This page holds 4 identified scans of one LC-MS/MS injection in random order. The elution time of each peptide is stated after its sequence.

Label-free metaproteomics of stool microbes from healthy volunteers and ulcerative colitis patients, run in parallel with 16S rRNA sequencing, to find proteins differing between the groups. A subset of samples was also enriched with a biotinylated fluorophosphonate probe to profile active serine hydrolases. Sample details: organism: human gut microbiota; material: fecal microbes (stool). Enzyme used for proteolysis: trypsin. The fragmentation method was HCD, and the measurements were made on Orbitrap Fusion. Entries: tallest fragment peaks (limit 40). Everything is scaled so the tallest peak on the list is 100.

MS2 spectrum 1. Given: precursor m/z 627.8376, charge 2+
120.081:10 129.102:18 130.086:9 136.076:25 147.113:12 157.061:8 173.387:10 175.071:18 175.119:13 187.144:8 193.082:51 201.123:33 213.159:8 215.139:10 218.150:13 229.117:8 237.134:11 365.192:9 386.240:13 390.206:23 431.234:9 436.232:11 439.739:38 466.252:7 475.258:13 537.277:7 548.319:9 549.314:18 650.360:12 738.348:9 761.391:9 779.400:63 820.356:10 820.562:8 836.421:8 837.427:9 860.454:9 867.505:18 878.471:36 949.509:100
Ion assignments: y2-H2O 175.071 | LT-CO internal 187.144 | y2 193.082 | IS internal 201.123 | LT internal 215.139 | EV internal 229.117 | b2 237.134 | b3 365.192 | b7++ 390.206 | b4 436.232 | b8++ 439.739 | b9-H2O++ 466.252 | b9++ 475.258 | b5 549.314 | b6 650.360 | b7-H2O 761.391 | b7 779.400 | b8-H2O 860.454 | b8 878.471 | b9 949.509
Candidates:
#1 VHQALTEVAISS, 0.99
RT: 63.5 min

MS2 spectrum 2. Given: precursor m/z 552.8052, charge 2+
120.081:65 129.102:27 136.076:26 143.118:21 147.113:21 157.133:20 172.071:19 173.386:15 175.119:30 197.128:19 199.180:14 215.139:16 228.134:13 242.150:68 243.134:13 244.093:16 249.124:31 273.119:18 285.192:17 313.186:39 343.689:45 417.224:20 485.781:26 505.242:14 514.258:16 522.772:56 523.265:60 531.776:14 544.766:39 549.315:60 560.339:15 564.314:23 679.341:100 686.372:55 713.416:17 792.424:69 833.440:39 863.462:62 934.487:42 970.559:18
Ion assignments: immonium F 120.081 | y1-H2O 129.102 | y1 147.113 | b3 242.150 | a4 285.192 | b4 313.186 | y5 564.314 | y6 679.341 | y7 792.424 | y8 863.462
Candidates:
#1 AGIALN[Deamidated]GNFVK, 0.98
RT: 95.1 min

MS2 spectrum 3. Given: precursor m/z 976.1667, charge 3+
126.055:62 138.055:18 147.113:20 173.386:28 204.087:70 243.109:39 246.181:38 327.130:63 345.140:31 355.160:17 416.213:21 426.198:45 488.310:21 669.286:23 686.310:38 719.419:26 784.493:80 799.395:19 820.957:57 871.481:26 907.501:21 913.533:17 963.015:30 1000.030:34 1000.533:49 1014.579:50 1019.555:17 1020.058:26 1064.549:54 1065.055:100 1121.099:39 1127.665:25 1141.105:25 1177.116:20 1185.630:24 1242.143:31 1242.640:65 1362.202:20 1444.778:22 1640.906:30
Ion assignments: y1 147.113 | NQ internal 243.109 | y2 246.181 | b4-H2O 327.130 | b4 345.140 | b5-H2O 426.198 | y4 488.310 | b7-NH3 669.286 | b7 686.310 | y7 784.493 | b8 799.395 | y13++ 820.957 | y14++ 871.481 | y8 913.533 | y16-NH3++ 963.015 | y17++ 1000.030 | y17++ 13C 1000.533 | y9 1014.579 | y18++ 1064.549 | y18++ 13C 1065.055 | y19++ 1121.099 | y10 1127.665 | y21++ 1242.143 | y21++ 13C 1242.640 | y24-NH3++ 1362.202 | y11 1444.778 | y13 1640.906
Candidates:
#1 ADGTVNQIEGEATPVN[HexNAc]LTEPAKLEVK, 0.90
RT: 129.2 min

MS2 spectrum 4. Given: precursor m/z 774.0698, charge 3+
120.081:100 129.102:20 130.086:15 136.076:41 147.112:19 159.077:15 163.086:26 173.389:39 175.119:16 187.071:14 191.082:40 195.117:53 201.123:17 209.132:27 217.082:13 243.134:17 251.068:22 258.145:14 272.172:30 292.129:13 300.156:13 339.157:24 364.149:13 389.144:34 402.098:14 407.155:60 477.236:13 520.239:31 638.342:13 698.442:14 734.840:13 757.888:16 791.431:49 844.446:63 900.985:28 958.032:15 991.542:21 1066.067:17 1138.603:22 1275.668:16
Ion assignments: immonium F 120.081 | y1-H2O 129.102 | y1-NH3 130.086 | y1 147.112 | AS internal 159.077 | a1 163.086 | b1 191.082 | TV internal 201.123 | TD internal 217.082 | b2 292.129 | SEF internal 364.149 | b3-H2O 389.144 | b3 407.155 | SEFL internal 477.236 | b4 520.239 | y11++ 638.342 | y13-NH3++ 757.888 | y7 791.431 | y15++ 844.446 | y16++ 900.985 | y9 991.542 | y10 1138.603 | y11 1275.668
Candidates:
#1 [Carbamyl]-FTDLIGVQQHFTVPASEFLK, 0.85
RT: 207.0 min